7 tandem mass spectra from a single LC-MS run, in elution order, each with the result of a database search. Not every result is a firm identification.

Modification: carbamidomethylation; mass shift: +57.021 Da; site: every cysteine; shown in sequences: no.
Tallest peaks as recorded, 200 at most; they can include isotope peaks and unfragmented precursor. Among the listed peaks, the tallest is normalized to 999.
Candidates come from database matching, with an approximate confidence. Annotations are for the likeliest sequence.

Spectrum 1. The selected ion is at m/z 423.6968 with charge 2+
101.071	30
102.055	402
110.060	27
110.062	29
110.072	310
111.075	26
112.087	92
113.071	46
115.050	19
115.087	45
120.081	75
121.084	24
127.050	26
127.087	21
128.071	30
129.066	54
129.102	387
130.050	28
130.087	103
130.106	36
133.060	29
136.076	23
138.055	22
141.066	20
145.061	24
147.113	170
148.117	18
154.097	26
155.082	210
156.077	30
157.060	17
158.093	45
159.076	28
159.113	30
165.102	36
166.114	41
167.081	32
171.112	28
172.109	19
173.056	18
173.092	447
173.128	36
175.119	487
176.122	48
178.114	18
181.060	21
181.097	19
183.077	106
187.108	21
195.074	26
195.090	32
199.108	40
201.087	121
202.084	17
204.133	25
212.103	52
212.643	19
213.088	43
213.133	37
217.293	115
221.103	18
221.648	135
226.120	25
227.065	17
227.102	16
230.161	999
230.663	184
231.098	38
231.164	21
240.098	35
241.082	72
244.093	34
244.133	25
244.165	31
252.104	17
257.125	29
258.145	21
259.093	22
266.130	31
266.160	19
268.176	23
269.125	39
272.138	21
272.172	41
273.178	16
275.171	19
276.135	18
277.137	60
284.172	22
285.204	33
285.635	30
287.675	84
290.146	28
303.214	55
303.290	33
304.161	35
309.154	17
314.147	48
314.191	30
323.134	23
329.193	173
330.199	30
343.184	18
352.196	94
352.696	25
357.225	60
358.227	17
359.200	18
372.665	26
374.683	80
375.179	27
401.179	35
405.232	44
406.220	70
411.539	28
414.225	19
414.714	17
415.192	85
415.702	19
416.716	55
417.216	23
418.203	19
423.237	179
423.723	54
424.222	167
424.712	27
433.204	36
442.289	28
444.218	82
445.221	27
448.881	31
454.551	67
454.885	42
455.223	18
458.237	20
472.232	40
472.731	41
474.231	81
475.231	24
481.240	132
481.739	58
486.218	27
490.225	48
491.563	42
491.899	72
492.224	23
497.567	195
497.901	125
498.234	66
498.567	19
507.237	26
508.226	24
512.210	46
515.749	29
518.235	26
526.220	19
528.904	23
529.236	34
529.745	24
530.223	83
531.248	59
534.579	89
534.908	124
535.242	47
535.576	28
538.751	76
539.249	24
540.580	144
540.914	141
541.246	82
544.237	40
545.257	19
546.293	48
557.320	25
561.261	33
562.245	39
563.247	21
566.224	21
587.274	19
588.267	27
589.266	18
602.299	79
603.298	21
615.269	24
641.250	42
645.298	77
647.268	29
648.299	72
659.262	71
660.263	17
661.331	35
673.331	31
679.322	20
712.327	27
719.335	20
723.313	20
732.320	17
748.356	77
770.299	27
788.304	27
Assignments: 102.055 (a1); 112.087 (R-NH3 immonium); 158.093 (y1-NH3); 173.092 (a2); 175.119 (y1); 176.122 (y1 isotope); 183.077 (b2-H2O); 201.087 (b2); 202.084 (int(GGS)); 240.098 (b3-H2O); 257.125 (y5-H2O++); 266.130 (y5++); 272.172 (y2); 273.178 (y2 isotope); 285.635 (y6-H2O++); 314.147 (y7-H2O++); 329.193 (y3); 330.199 (y3 isotope); 444.218 (y4); 445.221 (y4 isotope); 531.248 (y5); 588.267 (y6); 589.266 (y6 isotope); 645.298 (y7)
What it could be:
- EAGGSDGPR as its M+1 isotope (90%)
Theoretical neutral mass: 844.3675 Da; Cleavages seen: 7 of 8; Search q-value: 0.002; Protein match: Heat shock 70 kDa protein 12A (HSPA12A, O43301); Species: Homo sapiens

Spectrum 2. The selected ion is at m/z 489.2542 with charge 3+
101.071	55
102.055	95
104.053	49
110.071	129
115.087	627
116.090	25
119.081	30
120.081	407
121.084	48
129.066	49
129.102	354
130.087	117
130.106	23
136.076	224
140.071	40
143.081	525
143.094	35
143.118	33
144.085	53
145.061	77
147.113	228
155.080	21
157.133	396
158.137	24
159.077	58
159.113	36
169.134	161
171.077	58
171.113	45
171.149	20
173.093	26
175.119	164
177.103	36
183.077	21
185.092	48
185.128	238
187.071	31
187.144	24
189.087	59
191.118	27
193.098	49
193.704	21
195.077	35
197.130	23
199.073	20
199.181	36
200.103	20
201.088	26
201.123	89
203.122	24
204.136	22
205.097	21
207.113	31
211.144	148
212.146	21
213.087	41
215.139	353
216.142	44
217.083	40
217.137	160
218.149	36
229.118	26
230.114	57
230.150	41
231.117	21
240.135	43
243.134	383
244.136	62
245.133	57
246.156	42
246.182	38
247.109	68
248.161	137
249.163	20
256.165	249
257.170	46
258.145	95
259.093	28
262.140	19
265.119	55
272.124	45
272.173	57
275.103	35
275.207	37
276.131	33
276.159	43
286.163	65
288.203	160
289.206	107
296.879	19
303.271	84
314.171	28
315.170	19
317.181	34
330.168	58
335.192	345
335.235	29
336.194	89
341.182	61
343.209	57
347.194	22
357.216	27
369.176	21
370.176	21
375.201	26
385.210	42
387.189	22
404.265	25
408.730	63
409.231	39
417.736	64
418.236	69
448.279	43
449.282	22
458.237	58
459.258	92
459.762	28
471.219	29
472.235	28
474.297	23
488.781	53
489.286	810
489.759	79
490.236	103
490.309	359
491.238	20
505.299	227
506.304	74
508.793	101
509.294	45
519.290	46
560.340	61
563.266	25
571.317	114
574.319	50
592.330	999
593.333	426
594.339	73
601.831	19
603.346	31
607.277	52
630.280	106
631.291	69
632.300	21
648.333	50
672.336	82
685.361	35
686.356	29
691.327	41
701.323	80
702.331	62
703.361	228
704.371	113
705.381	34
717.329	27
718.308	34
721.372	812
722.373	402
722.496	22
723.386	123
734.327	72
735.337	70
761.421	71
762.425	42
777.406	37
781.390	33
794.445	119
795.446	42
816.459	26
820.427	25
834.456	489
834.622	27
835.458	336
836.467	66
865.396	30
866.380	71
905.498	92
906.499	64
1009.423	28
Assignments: 102.055 (E immonium); 104.053 (M immonium); 129.102 (y1-H2O); 130.087 (y1-NH3); 130.106 (y1-H2O isotope); 147.113 (y1); 155.080 (b2-CH4SO); 230.150 (y2-H2O); 240.135 (int(SGI-H2O)); 248.161 (y2); 249.163 (y2 isotope); 256.165 (int(AAL)); 257.170 (int(AAL) isotope); 258.145 (int(SGI)); 272.124 (b5-NH3++); 314.171 (int(ALE)); 317.181 (y3-H2O); 330.168 (int(LES)); 335.192 (y3); 336.194 (y3 isotope); 385.210 (int(AALE)); 387.189 (int(LESG)); 408.730 (y8-H2O++); 409.231 (y8-H2O++ isotope); 417.736 (y8++); 418.236 (y8++ isotope); 448.279 (y4); 449.282 (y4 isotope); 471.219 (b4-H2O); 505.299 (y5); 506.304 (y5 isotope); 574.319 (y6-H2O); 592.330 (y6); 593.333 (y6 isotope); 594.339 (y6 2nd isotope); 631.291 (b6); 632.300 (b6 isotope); 703.361 (y7-H2O); 704.371 (y7-H2O isotope); 721.372 (y7); 722.373 (y7 isotope); 816.459 (y8-H2O); 834.456 (y8); 835.458 (y8 isotope); 836.467 (y8 2nd isotope); 905.498 (y9); 906.499 (y9 isotope)
What it could be:
- AM[Oxidation]NRAALESGISTK as its M+1 isotope (99%)
Theoretical neutral mass: 1463.7402 Da; Cleavages seen: 9 of 13; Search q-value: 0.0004; Protein match: MAGUK p55 subfamily member 2 (MPP2, Q14168); Species: Homo sapiens

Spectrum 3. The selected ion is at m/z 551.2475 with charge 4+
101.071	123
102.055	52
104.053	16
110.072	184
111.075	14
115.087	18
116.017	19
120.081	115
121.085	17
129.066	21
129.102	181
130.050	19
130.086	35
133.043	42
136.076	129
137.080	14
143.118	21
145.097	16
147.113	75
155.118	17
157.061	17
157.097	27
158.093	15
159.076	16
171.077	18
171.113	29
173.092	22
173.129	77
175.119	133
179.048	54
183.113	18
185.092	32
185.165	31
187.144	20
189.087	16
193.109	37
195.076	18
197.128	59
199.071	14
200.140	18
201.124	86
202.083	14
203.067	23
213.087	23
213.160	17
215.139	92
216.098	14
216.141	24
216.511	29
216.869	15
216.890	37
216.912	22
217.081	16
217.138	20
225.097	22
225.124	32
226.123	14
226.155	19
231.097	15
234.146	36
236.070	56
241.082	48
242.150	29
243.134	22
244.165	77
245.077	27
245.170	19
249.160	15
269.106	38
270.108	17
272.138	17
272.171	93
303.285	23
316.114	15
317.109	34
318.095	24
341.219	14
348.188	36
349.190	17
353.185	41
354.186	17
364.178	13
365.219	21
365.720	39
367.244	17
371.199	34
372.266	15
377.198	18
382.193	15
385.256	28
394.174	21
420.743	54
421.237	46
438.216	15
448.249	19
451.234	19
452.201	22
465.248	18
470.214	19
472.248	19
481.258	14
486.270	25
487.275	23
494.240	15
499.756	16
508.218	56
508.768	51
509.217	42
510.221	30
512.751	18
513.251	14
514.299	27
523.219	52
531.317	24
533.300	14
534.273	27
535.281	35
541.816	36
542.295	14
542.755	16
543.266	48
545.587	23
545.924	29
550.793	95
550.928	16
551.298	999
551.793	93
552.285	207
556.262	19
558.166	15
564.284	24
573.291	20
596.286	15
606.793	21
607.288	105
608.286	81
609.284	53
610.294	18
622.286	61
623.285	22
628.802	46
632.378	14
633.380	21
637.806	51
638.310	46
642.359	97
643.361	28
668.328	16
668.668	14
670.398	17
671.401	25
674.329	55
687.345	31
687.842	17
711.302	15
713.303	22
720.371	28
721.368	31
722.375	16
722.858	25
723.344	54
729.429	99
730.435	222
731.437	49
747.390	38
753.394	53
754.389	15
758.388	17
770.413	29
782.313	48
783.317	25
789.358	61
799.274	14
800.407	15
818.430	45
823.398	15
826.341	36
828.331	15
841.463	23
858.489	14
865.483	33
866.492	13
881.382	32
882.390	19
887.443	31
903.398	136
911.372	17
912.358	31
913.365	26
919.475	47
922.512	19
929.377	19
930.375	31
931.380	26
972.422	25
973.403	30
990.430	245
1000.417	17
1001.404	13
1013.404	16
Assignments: 101.071 (Q immonium); 104.053 (M immonium); 110.072 (H immonium); 111.075 (H immonium isotope); 136.076 (Y immonium); 137.080 (Y immonium isotope); 158.093 (y1-NH3); 175.119 (y1); 269.106 (b2); 270.108 (b2 isotope); 364.178 (b3-H2O); 382.193 (b3); 448.249 (y4); 481.258 (b4); 512.751 (y9++); 513.251 (y9++ isotope); 535.281 (y5); 556.262 (y10++); 596.286 (b5); 606.793 (y11++); 711.302 (b6); 800.407 (y7); 826.341 (b7); 887.443 (y8)
What it could be:
- HMLVDDDYTSHSQHSTATR as its M+1 isotope (35%)
- none of these (65%)

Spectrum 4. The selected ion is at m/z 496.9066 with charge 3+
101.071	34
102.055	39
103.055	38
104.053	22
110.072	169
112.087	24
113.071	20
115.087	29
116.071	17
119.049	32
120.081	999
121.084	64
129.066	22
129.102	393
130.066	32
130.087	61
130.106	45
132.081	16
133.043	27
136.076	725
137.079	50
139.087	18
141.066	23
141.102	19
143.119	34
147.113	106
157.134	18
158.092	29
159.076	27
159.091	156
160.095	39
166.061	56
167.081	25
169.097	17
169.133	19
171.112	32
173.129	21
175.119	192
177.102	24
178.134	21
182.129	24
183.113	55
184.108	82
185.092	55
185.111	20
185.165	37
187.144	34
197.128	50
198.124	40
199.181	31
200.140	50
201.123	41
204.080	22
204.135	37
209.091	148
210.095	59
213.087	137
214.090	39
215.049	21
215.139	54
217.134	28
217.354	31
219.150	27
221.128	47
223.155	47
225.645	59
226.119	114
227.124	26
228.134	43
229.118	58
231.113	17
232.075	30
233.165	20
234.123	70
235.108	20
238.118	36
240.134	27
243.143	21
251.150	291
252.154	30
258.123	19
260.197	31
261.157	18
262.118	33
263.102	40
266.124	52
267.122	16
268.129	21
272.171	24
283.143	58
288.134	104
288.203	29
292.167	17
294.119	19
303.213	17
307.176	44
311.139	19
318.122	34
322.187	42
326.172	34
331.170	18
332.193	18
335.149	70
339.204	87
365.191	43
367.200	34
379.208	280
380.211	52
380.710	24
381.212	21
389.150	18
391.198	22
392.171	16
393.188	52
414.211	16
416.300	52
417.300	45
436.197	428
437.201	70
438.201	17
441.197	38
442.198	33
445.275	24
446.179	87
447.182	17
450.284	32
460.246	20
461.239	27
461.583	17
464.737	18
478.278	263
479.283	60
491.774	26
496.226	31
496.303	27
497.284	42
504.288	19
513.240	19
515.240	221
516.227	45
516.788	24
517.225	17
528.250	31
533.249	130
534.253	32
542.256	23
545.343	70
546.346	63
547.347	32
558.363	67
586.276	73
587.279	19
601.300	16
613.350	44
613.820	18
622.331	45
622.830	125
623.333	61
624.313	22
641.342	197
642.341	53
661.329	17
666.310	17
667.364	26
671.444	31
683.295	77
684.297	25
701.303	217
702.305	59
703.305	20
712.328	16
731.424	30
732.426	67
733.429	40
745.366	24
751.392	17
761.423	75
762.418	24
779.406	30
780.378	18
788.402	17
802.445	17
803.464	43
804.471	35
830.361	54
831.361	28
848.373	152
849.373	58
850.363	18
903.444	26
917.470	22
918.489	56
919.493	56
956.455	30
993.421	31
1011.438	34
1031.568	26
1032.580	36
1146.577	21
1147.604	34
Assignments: no ion series assigned
What it could be: none found

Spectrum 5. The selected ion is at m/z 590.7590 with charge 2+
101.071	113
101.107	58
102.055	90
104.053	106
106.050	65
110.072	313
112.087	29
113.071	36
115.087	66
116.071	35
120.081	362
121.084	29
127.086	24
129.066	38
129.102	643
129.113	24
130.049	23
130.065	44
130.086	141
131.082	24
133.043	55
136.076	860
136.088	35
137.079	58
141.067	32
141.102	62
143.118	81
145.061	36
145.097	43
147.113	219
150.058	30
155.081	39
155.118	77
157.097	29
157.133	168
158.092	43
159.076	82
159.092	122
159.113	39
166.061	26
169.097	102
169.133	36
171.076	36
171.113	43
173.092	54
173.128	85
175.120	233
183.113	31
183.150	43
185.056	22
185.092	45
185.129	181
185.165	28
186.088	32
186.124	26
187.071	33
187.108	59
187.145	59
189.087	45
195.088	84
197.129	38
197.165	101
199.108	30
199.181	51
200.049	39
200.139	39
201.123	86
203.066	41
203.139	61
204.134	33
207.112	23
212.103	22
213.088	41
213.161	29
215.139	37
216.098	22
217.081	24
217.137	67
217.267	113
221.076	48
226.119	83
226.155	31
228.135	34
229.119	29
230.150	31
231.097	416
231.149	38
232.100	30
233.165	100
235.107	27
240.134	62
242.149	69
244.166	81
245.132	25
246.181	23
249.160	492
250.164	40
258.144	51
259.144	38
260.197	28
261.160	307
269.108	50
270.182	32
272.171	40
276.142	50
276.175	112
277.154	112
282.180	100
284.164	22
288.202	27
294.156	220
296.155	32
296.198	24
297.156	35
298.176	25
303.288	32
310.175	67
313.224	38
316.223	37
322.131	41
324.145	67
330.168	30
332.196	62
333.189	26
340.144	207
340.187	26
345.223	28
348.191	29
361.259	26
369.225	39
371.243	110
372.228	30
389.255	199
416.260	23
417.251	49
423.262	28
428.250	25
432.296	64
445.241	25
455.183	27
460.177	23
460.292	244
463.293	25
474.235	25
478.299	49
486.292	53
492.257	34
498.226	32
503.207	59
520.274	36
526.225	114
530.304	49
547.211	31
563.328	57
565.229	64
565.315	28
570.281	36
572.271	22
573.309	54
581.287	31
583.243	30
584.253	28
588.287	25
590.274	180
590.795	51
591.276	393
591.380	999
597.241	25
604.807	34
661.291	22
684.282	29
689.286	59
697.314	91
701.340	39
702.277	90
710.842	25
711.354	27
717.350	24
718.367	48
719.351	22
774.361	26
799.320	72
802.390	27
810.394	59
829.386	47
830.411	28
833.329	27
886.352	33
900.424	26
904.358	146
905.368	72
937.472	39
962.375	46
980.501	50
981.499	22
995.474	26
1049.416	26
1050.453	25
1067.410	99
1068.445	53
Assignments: 104.053 (M immonium); 106.050 (y1); 110.072 (H immonium); 136.076 (Y immonium); 137.079 (Y immonium isotope); 159.092 (W immonium); 203.066 (y2-H2O); 221.076 (y2); 249.160 (a2); 250.164 (a2 isotope); 277.154 (b2); 322.131 (y3); 340.144 (int(AMH)); 348.191 (b3); 455.183 (int(MHW)); 503.207 (int(YAMH)); 526.225 (int(AMHW)); 547.211 (y5-H2O); 565.229 (y5); 684.282 (y6-H2O); 702.277 (y6); 833.329 (y7); 886.352 (y8-H2O); 904.358 (y8); 905.368 (y8 isotope); 1049.416 (y9-H2O); 1067.410 (y9)
What it could be:
- IYAMHWGTDS (75%)
- none of these (25%)

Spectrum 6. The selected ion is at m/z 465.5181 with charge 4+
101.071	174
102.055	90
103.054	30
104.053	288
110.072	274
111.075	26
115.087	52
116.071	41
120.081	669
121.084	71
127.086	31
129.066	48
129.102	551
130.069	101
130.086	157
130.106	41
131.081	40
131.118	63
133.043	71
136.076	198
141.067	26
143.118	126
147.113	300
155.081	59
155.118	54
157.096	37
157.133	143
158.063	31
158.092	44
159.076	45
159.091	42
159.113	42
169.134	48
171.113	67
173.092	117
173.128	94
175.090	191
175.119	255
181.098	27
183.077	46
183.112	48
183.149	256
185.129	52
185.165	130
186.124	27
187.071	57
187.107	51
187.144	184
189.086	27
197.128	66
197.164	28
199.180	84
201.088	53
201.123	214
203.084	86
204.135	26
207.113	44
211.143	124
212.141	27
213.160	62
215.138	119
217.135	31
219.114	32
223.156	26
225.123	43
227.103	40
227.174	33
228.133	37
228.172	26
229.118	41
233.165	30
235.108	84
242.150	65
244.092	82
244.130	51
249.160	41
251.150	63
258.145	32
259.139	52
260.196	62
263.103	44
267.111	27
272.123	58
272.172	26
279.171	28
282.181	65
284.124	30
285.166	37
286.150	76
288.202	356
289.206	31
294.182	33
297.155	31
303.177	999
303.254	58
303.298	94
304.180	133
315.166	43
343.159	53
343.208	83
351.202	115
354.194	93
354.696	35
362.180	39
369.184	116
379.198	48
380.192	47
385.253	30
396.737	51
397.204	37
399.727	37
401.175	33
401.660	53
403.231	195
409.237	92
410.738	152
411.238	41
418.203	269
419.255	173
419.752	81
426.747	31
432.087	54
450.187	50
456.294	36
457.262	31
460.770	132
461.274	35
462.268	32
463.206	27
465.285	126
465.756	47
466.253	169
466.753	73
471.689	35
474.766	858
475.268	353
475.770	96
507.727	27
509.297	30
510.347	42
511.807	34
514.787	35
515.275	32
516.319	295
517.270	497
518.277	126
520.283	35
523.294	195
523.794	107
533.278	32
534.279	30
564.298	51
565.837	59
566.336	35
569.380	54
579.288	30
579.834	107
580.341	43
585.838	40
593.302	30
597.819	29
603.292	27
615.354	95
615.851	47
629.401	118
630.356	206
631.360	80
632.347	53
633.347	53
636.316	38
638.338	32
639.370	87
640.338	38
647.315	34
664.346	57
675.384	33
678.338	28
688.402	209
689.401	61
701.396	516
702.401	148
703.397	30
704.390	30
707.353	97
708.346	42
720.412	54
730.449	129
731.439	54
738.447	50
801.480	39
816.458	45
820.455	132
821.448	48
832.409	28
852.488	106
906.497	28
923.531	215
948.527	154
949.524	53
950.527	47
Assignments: 101.071 (Q immonium); 102.055 (E immonium); 110.072 (H immonium); 111.075 (H immonium isotope); 158.092 (y1-NH3); 175.119 (y1); 212.141 (b5-H2O++); 259.139 (y4++); 282.181 (int(PLA)); 285.166 (y2-H2O); 286.150 (y2-NH3); 303.177 (y2); 304.180 (y2 isotope); 343.159 (int(VDQ)); 351.202 (y6++); 354.194 (b7++); 354.696 (b7++ isotope); 362.180 (int(HEL-H2O)); 380.192 (int(HEL)); 401.175 (y3-NH3); 410.738 (b8++); 411.238 (b8++ isotope); 418.203 (y3); 474.766 (b9++); 475.268 (b9++ isotope); 475.770 (b9++ 2nd isotope); 517.270 (y4); 518.277 (y4 isotope); 523.294 (b10++); 523.794 (b10++ isotope); 579.834 (b11++); 580.341 (b11++ isotope); 615.354 (b12++); 615.851 (b12++ isotope); 630.356 (y5); 631.360 (y5 isotope); 632.347 (y11-H2O++); 701.396 (y6); 702.401 (y6 isotope); 820.455 (b8); 948.527 (b9); 949.524 (b9 isotope); 950.527 (b9 2nd isotope)
What it could be:
- KLAAGHELQPLAIVDQR (99%)
Theoretical neutral mass: 1858.0425 Da; Cleavages seen: 10 of 16; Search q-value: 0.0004; Protein match: Gap junction alpha-1 protein (GJA1, P17302); Species: Homo sapiens

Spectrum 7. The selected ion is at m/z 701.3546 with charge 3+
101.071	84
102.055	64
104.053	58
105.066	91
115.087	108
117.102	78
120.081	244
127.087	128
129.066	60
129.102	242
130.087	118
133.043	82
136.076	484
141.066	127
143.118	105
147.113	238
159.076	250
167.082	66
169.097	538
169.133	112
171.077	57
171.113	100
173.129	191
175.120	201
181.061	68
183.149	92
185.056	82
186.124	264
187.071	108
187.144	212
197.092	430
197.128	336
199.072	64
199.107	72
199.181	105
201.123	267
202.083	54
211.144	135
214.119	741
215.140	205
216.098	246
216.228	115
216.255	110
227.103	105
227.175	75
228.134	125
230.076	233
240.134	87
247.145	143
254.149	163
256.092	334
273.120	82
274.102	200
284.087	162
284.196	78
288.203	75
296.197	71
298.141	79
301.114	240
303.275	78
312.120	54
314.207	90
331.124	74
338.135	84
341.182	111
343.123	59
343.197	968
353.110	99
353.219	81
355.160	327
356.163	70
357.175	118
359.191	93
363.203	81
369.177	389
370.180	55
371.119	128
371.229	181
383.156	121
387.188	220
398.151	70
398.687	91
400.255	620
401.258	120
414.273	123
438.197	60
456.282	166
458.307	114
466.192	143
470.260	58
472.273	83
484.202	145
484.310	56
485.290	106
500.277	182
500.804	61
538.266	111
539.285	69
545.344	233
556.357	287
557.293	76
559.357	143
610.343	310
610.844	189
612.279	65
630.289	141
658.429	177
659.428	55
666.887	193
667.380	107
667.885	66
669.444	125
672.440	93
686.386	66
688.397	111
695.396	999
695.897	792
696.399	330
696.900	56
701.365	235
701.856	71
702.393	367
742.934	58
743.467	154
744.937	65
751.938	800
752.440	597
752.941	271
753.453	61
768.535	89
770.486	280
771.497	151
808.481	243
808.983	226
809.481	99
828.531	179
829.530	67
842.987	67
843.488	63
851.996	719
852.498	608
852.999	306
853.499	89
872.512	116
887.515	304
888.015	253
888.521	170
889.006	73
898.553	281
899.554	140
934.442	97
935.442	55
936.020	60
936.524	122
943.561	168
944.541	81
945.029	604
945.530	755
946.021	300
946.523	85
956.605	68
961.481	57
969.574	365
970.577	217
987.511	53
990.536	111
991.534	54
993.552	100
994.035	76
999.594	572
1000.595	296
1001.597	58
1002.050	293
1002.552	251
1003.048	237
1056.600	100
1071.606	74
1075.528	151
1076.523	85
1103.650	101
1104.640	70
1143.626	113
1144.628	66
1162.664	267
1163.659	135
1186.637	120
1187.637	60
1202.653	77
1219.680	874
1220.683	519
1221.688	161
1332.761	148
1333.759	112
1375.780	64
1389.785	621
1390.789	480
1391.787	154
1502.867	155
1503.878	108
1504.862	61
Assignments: 101.071 (a1); 102.055 (E immonium); 133.043 (C(cam) immonium); 175.120 (y1); 288.203 (y2); 357.175 (b3); 458.307 (y4); 470.260 (b4); 485.290 (y9++); 559.357 (y5); 612.279 (b5-H2O); 630.289 (b5); 672.440 (y6); 743.467 (y7); 872.512 (y8); 969.574 (y9); 970.577 (y9 isotope); 1056.600 (y10); 1143.626 (y11); 1144.628 (y11 isotope)
What it could be:
- QEVICPCASSPEALTVAIR as its M+1 isotope (90%)
Theoretical neutral mass: 2100.0344 Da; Cleavages seen: 13 of 18; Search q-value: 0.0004; Protein match: Disco-interacting protein 2 homolog C (DIP2C, Q9Y2E4); Species: Homo sapiens

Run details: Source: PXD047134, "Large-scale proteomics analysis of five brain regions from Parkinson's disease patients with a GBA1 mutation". The sample is from Homo sapiens. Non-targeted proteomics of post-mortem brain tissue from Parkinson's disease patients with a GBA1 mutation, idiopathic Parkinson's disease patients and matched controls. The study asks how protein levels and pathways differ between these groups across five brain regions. Recorded for this sample: material: brain tissue; clinical group: idiopathic Parkinson's disease. Cleavage enzyme: trypsin. Recorded with HCD fragmentation (instrument: Q Exactive HF).